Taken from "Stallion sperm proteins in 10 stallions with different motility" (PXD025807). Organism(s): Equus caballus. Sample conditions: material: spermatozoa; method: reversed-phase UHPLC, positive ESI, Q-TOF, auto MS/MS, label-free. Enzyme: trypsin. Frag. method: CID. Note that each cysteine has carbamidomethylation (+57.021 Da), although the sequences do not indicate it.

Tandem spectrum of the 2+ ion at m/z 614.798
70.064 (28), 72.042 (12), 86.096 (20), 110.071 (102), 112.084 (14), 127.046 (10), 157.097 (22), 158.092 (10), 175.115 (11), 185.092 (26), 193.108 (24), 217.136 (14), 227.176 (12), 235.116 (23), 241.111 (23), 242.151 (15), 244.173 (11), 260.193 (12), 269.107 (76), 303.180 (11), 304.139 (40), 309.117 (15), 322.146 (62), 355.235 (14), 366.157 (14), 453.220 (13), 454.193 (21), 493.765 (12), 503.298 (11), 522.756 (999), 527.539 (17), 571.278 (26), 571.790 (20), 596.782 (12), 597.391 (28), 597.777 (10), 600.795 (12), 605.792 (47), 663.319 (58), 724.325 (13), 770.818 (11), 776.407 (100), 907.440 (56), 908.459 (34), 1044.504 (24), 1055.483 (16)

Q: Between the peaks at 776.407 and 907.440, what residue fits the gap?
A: The interval measures 131.033 and matches methionine (M), residue mass 131.040.

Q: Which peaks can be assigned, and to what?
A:
522.756: y8^2
110.071: immonium H
776.407: y6
269.107: internal HM
322.146: b3
663.319: y5
907.440: y7
605.792: precursor-H2O^2
304.139: b3-H2O
70.064: immonium P
571.278: y9^2
185.092: b2
1044.504: y8
235.116: internal PH
241.111: internal HM-CO
157.097: a2
86.096: immonium L/I
366.157: internal PHM
303.180: y2
503.298: y4
158.092: y1-NH3

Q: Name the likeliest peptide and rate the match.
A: SPHMLCVTQR
Posterior probability: 99%

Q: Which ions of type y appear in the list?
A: y2, y4, y5, y6, y7, y8 and y9.

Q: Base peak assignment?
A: m/z: 522.756 | Ion: y8^2 | Description: the last 8 residues (HMLCVTQR), charge 2+

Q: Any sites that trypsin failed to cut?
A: No.